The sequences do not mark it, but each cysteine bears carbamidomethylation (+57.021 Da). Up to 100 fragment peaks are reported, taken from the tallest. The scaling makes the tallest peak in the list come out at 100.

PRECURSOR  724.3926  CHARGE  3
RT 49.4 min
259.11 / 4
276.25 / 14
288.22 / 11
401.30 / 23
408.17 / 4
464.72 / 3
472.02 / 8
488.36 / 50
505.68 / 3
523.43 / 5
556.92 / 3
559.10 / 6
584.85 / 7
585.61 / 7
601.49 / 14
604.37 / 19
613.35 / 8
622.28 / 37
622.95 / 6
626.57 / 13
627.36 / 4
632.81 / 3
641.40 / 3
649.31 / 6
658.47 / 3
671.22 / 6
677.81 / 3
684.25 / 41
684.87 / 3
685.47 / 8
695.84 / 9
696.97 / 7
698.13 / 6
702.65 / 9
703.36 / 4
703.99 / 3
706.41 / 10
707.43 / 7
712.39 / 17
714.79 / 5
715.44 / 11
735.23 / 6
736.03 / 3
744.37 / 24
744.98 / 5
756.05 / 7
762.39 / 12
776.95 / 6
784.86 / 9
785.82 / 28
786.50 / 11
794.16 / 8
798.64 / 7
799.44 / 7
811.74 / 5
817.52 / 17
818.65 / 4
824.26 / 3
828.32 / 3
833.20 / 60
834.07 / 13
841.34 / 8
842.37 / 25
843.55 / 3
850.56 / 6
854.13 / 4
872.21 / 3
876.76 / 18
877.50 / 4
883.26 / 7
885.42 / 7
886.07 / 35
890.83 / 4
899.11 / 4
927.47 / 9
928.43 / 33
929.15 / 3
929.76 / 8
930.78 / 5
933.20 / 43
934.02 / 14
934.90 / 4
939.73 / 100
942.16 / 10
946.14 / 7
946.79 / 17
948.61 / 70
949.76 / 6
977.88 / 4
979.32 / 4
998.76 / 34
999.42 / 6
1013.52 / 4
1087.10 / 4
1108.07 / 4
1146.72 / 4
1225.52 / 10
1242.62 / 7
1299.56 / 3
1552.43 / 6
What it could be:
1) FQPVLVDEPTVEDTISILR: 99%
Mods: none; Formula: C98H159N23O32; Calculated mass: 2170.1522 Da; Mass error: +1.8 ppm; Intensity explained: 53%; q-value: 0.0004; Protein's organism: Acetobacterium wieringae; Precursor neutral mass: 2170.156 Da
Peak identities: 288.22 is y2, 401.30 is y3, 488.36 is y4, 601.49 is y5, 702.65 is y6, 817.52 is y7, 946.79 is y8, 523.43 is y9++, 1146.72 is y10, 622.28 is y11++, 744.37 is y13++, 794.16 is y14++, 850.56 is y15++, 948.61 is y17++, 276.25 is b2, 684.25 is b6, 928.43 is b8, 1225.52 is b11, 842.37 is b15++, 886.07 is b16++, 998.76 is b18++, 784.86 is y14-H2O++, 939.73 is y17-H2O++, 259.11 is b2-NH3, 604.37 is b11-H2O++, 613.35 is b11++ or y11-H2O++, 818.65 is y7 13C

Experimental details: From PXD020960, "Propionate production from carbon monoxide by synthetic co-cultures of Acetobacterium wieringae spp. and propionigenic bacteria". The study covers Acetobacterium wieringae and Anaerotignum neopropionicum DSM 3847. Recorded for this sample: strain: Acetobacterium wieringae strain JM + Anaerotignum neopropionicum DSM 3847; material: cell pellet; treatment: carbon monoxide with 20 mM acetate; medium: basal medium with 1 mM formate, 0.1 g/L yeast extract, 20 mM acetate, CO/N2/CO2 (50:30:20) headspace; time: day 15; extract: SDS lysate, in-gel trypsin digest; fraction: gel slice 1. The digestion used trypsin. Fragmentation: CID; instrument: LTQ Orbitrap. Expect fragment mass errors of up to 0.5 m/z.